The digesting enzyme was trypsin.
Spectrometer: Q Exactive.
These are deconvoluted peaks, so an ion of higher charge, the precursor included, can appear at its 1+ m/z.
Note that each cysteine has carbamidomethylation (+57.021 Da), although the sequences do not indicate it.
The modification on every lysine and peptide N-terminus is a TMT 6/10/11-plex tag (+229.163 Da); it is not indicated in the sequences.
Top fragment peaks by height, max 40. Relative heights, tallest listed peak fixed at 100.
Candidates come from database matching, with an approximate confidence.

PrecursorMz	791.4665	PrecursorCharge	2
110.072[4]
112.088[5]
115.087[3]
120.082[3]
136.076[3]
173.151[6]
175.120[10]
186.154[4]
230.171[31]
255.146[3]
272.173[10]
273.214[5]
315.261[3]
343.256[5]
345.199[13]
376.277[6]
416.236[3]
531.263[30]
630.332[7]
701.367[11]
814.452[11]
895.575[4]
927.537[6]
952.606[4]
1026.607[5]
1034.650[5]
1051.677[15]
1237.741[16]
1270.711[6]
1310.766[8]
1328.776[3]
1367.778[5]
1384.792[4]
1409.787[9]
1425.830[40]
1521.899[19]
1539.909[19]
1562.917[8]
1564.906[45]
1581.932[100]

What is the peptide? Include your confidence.
DADVALLVGARPR (confidence 99%)

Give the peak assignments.
175.120 -> y1 +R; 272.173 -> y2 +P; 952.606 -> y9; 1051.677 -> y10 +V; 1237.741 -> y12 +AD; 345.199 -> b1 +D; 416.236 -> b2 +A; 531.263 -> b3 +D; 630.332 -> b4 +V; 701.367 -> b5 +A; 814.452 -> b6 +L; 927.537 -> b7 +L; 1026.607 -> b8 +V; 1310.766 -> b11 +GAR; 255.146 -> y2-NH3; 1034.650 -> y10-NH3; 1581.932 -> p; 112.088 -> imm. R-NH3; 230.171 -> tag ion

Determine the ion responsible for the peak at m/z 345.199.
Peak at m/z 345.199, assigned b1: the first residue (D), charge 1+.

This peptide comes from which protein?
Malate dehydrogenase (mdh, Q0K8F5), residues 81 to 93.